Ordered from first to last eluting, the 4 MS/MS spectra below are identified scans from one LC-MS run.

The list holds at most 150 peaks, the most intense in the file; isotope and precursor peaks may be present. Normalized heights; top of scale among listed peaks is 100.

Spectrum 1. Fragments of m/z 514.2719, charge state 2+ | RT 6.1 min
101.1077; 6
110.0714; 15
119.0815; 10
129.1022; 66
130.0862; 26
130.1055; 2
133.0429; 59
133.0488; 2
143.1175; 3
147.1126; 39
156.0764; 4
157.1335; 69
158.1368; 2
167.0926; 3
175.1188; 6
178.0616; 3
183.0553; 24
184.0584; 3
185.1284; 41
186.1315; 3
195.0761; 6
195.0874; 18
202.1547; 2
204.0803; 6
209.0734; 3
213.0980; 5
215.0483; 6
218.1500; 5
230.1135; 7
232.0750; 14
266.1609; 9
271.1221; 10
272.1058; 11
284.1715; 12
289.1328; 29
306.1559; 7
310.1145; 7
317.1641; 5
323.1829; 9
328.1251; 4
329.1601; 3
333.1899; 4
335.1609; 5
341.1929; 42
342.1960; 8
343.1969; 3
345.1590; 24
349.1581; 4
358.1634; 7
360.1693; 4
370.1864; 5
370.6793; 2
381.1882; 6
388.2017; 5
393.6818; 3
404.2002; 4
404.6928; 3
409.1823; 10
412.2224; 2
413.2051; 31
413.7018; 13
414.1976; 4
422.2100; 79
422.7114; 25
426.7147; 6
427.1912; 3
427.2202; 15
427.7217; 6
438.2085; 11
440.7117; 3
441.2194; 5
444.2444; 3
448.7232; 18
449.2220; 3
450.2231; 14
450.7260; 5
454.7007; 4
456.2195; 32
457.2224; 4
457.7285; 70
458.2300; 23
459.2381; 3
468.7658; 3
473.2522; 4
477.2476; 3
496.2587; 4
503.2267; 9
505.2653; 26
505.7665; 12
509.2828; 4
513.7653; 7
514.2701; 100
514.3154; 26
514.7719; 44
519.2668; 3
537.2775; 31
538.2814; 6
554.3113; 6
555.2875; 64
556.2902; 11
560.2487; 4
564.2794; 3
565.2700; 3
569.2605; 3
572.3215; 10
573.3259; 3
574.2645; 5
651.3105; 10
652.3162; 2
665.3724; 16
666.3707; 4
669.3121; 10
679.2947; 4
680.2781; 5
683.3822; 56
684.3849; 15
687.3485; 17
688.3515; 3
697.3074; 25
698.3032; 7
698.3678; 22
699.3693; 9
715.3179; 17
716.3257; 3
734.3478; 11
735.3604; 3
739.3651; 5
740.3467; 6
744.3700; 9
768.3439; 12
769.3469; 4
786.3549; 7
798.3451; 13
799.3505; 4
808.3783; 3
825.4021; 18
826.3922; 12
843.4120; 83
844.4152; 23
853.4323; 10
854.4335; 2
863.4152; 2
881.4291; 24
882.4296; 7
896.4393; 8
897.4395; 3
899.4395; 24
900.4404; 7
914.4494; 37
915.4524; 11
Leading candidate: LAC(cam)KVDGHK - 0.99
Labelled peaks: 147.1126 y1, 284.1715 y2, 341.1929 y3, 456.2195 y4, 555.2875 y5, 683.3822 y6, 843.4120 y7, 422.2100 y7++, 914.4494 y8, 457.7285 y8++, 185.1284 b2, 345.1590 b3, 473.2522 b4, 572.3215 b5, 687.3485 b6, 744.3700 b7, 881.4291 b8, 441.2194 b8++, 129.1022 y1-H2O, 130.0862 y1-NH3, 266.1609 y2-H2O, 323.1829 y3-H2O, 438.2085 y4-H2O, 537.2775 y5-H2O, 665.3724 y6-H2O, 333.1899 y6-H2O++, 825.4021 y7-H2O, 826.3922 y7-NH3, 413.2051 y7-H2O++, 896.4393 y8-H2O, 448.7232 y8-H2O++, 554.3113 b5-H2O, 863.4152 b8-H2O, 157.1335 a2, 317.1641 a3, 853.4323 a8, 505.2653 precursor-H2O++, 514.2701 precursor++, 167.0926 int(GH-CO), 195.0874 int(GH), 204.0803 int(AC(cam)-CO), 232.0750 int(AC(cam)), 289.1328 int(C(cam)K), 310.1145 int(DGH), 343.1969 int(KVD), 360.1693 int(AC(cam)K), 388.2017 int(C(cam)KV), 409.1823 int(VDGH), 459.2381 int(AC(cam)KV), 503.2267 int(C(cam)KVD), 101.1077 K immonium, 110.0714 H immonium, 133.0429 C(cam) immonium, 130.1055 y1-H2O iso1, 158.1368 a2 iso1, 186.1315 b2 iso1, 342.1960 y3 iso1, 422.7114 y7++ iso1, 449.2220 y8-H2O++ iso1, 457.2224 y4 iso1, 458.2300 y8++ iso1, 505.7665 precursor-H2O++ iso1, 514.7719 precursor++ iso1, 538.2814 y5-H2O iso1, 556.2902 y5 iso1, 573.3259 b5 iso1, 666.3707 y6-H2O iso1, 684.3849 y6 iso1, 688.3515 b6 iso1, 844.4152 y7 iso1, 854.4335 a8 iso1, 882.4296 b8 iso1, 897.4395 y8-H2O iso1, 915.4524 y8 iso1

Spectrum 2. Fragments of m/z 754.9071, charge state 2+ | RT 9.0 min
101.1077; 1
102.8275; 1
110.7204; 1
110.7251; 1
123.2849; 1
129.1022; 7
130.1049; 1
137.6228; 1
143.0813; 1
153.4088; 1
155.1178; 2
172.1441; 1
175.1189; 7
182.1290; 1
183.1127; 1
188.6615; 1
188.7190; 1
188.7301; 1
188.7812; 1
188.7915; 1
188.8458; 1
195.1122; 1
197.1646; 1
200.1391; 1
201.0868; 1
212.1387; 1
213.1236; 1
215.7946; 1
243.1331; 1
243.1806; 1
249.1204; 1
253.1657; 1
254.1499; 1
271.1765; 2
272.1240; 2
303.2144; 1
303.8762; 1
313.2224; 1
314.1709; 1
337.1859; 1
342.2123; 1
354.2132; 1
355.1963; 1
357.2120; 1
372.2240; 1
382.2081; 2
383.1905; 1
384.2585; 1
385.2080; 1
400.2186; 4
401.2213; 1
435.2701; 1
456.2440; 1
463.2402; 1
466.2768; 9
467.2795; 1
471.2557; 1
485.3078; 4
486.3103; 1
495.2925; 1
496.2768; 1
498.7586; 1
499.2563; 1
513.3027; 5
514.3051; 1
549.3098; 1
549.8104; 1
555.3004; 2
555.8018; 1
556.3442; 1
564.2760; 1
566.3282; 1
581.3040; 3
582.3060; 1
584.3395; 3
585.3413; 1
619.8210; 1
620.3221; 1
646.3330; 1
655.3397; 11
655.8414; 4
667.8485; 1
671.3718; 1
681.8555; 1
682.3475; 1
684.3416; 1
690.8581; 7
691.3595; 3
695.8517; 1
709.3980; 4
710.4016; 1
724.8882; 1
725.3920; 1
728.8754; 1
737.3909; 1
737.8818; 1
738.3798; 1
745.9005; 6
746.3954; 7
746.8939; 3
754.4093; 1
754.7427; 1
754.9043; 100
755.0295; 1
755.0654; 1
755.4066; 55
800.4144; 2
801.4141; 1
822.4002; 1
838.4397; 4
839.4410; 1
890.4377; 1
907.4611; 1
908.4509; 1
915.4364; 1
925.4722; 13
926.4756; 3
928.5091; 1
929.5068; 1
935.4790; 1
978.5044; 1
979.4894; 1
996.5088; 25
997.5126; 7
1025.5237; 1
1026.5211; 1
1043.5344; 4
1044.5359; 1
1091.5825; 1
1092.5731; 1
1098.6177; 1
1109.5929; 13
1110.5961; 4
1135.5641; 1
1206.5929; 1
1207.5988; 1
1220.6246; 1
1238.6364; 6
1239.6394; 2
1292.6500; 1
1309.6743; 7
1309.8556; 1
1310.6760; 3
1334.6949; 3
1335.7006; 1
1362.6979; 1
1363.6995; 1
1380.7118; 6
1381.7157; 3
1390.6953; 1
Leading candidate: KAQTLASDLDYRK - 0.95
Labelled peaks: 303.2144 y2, 466.2768 y3, 581.3040 y4, 1309.6743 y11, 655.3397 y11++, 1380.7118 y12, 690.8581 y12++, 200.1391 b2, 928.5091 b9, 1043.5344 b10, 1206.5929 b11, 1362.6979 b12, 681.8555 b12++, 129.1022 y1-H2O, 564.2760 y4-NH3, 1292.6500 y11-NH3, 646.3330 y11-H2O++, 682.3475 y12-NH3++, 182.1290 b2-H2O, 183.1127 b2-NH3, 456.2440 b9-NH3++, 1025.5237 b10-H2O, 101.1077 a1, 172.1441 a2, 745.9005 precursor-H2O++, 746.3954 precursor-NH3++, 754.9043 precursor++, 130.1049 y1-H2O iso1, 467.2795 y3 iso1, 582.3060 y4 iso1, 655.8414 y11++ iso1, 691.3595 y12++ iso1, 746.8939 precursor-NH3++ iso1, 755.4066 precursor++ iso1, 929.5068 b9 iso1, 1026.5211 b10-H2O iso1, 1044.5359 b10 iso1, 1207.5988 b11 iso1, 1310.6760 y11 iso1, 1363.6995 b12 iso1, 1381.7157 y12 iso1

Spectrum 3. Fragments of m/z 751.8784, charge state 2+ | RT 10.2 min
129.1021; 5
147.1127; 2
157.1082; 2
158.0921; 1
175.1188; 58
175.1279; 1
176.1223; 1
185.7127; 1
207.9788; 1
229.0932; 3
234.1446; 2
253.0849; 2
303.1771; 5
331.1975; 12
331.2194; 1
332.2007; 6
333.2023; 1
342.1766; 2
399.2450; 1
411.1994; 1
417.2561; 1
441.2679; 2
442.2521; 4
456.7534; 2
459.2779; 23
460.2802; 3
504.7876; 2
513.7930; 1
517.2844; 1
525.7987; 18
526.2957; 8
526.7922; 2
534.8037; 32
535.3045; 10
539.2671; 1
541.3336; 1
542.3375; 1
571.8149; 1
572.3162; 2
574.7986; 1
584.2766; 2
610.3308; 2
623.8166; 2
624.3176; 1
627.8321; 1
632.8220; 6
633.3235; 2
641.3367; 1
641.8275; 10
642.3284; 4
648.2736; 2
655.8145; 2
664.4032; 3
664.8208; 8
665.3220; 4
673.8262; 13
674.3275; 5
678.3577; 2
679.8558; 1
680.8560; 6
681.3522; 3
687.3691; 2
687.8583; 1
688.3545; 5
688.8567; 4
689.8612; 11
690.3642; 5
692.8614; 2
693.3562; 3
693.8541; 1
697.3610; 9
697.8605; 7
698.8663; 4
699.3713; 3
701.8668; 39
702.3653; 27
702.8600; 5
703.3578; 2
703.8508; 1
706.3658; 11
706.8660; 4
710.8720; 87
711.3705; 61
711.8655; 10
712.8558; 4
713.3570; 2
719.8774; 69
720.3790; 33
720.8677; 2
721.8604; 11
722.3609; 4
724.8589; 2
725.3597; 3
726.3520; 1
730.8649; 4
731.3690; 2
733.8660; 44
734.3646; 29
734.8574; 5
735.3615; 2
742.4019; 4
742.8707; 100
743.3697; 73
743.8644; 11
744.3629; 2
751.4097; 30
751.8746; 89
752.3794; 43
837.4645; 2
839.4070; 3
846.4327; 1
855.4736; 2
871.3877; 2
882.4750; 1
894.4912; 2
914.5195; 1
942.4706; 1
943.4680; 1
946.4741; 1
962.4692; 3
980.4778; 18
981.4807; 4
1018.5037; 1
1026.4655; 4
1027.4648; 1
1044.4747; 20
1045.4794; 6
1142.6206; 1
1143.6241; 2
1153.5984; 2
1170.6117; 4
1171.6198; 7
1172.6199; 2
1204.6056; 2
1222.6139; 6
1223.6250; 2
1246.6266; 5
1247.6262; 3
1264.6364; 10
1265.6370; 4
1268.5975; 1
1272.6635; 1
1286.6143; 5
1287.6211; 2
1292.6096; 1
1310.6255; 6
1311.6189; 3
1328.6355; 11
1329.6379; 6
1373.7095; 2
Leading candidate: M(ox)TADGRLPADQRR - 0.95
Labelled peaks: 175.1188 y1, 331.2194 y2, 459.2779 y3, 855.4736 y7, 534.8037 y9++, 627.8321 y11++, 678.3577 y12++, 648.2736 b6, 1044.4747 b10, 1328.6355 b12, 664.8208 b12++, 157.1082 y1-H2O, 158.0921 y1-NH3, 441.2679 y3-H2O, 442.2521 y3-NH3, 837.4645 y7-H2O, 525.7987 y9-H2O++, 584.2766 b6-CH4SO, 697.3610 b7-CH4SO, 980.4778 b10-CH4SO, 1026.4655 b10-H2O, 1264.6364 b12-CH4SO, 1310.6255 b12-H2O, 655.8145 b12-H2O++, 719.8774 precursor-CH4SO++, 742.8707 precursor-H2O++, 751.8746 precursor++, 176.1223 y1 iso1, 460.2802 y3 iso1, 526.2957 y9-H2O++ iso1, 526.7922 y9-H2O++ iso2, 535.3045 y9++ iso1, 665.3220 b12++ iso1, 720.3790 precursor-CH4SO++ iso1, 743.3697 precursor-H2O++ iso1, 752.3794 precursor++ iso1, 981.4807 b10-CH4SO iso1, 1027.4648 b10-H2O iso1, 1045.4794 b10 iso1, 1265.6370 b12-CH4SO iso1, 1311.6189 b12-H2O iso1, 1329.6379 b12 iso1

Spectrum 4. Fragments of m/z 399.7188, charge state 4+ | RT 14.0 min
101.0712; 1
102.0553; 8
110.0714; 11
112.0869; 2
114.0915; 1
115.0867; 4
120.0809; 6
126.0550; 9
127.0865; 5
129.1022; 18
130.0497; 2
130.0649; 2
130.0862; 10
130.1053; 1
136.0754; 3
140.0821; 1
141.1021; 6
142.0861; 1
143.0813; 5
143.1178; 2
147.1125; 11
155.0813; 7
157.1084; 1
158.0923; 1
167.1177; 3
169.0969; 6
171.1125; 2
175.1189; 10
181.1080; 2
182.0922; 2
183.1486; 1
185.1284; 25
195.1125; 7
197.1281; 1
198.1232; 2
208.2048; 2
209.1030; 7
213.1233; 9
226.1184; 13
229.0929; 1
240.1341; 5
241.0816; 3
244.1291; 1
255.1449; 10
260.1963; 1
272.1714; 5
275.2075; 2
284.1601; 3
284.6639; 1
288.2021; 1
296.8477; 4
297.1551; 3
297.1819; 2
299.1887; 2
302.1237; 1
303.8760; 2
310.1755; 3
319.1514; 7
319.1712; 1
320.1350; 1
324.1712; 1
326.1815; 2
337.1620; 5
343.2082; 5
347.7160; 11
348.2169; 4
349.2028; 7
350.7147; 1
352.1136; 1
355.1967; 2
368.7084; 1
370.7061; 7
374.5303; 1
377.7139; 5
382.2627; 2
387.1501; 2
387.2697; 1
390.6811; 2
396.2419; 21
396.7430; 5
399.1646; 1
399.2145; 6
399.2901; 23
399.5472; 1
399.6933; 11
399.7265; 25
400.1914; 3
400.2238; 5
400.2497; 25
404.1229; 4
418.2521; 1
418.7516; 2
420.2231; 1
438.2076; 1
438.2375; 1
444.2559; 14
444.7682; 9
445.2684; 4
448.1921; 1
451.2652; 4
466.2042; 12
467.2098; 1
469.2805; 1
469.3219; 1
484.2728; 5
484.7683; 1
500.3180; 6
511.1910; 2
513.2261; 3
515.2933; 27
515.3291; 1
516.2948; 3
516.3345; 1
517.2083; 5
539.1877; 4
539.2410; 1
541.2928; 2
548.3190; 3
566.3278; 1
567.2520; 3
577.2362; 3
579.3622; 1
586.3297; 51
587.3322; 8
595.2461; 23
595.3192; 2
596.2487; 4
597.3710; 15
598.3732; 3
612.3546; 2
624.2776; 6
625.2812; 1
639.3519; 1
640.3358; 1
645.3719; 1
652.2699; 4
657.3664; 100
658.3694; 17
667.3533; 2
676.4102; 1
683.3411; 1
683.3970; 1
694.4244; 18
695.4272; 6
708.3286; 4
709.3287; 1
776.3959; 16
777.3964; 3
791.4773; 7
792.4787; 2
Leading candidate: HAQEELPPPPPQKK - 0.99
Labelled peaks: 147.1125 y1, 275.2075 y2, 500.3180 y4, 597.3710 y5, 299.1887 y5++, 694.4244 y6, 347.7160 y6++, 791.4773 y7, 396.2419 y7++, 444.7682 y8++, 296.8477 y8+++, 209.1030 b2, 337.1620 b3, 466.2042 b4, 595.2461 b5, 708.3286 b6, 129.1022 y1-H2O, 130.0862 y1-NH3, 319.1514 b3-H2O, 320.1350 b3-NH3, 448.1921 b4-H2O, 577.2362 b5-H2O, 181.1080 a2, 438.2076 a4, 567.2520 a5, 387.1501 int(QEE), 420.2231 int(PPPQ), 451.2652 int(PPQK), 548.3190 int(PPPQK), 645.3719 int(PPPPQK), 101.0712 Q immonium, 102.0553 E immonium, 110.0714 H immonium, 297.1819 y8+++ iso1, 348.2169 y6++ iso1, 396.7430 y7++ iso1, 445.2684 y8++ iso1, 467.2098 b4 iso1, 596.2487 b5 iso1, 598.3732 y5 iso1, 695.4272 y6 iso1, 709.3287 b6 iso1, 792.4787 y7 iso1

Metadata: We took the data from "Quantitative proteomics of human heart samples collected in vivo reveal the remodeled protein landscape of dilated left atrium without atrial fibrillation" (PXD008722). Material from Homo sapiens was analysed. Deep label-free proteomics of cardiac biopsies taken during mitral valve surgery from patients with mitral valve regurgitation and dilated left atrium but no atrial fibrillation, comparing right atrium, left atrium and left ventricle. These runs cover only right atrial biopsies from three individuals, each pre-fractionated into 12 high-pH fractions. The sample: material: right atrium biopsy; clinical group: mitral valve regurgitation; fraction: 1. Digestion of the proteins employed trypsin. Recorded with HCD fragmentation (instrument: Q Exactive).